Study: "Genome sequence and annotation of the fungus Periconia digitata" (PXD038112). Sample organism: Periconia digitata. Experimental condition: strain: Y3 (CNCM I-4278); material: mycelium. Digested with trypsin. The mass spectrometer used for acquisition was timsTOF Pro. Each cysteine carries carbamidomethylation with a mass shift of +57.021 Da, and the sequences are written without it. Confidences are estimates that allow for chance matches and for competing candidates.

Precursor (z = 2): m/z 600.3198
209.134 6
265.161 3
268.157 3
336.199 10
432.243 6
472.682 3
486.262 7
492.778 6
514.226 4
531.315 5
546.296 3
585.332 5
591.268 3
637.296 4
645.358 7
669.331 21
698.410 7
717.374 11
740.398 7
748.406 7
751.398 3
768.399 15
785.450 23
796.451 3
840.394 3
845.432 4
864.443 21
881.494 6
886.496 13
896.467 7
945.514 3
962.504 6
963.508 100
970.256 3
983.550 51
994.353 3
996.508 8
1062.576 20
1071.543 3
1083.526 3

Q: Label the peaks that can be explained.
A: 336.199 [b3], 432.243 [y4], 531.315 [y5], 669.331 [b6], 717.374 [y7], 768.399 [b7], 864.443 [y8], 963.508 [y9], 996.508 [b9], 1062.576 [y10]

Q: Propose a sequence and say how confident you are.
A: HVVFGEVIN[Deamidated]GK (0.98)